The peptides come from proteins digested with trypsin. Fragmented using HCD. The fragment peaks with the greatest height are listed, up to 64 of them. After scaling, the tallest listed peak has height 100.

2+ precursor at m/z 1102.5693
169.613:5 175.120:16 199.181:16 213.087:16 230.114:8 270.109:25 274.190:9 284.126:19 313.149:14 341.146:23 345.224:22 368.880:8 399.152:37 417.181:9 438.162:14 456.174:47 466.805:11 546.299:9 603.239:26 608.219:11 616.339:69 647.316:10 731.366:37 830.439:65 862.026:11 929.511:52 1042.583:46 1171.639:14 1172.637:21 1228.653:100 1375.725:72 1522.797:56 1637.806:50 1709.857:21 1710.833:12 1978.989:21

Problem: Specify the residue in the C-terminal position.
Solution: The residue is arginine (R).

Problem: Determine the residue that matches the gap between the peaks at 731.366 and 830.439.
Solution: Difference 99.073, in line with valine (V) (residue mass 99.068).

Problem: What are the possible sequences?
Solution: {"IIGPDADFFGELVVDAAEAVR": 0.99}

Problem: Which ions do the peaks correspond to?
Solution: 175.120 [y1]; 199.181 [a2]; 213.087 [int PD]; 270.109 [int GPD]; 274.190 [y2]; 284.126 [int PDA]; 341.146 [int GPDA]; 345.224 [y3]; 399.152 [int PDAD]; 616.339 [y6]; 731.366 [y7]; 830.439 [y8]; 929.511 [y9]; 1042.583 [y10]; 1171.639 [y11]; 1228.653 [y12]; 1375.725 [y13]; 1522.797 [y14]; 1637.806 [y15]

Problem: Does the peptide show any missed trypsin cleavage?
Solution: Count: 0.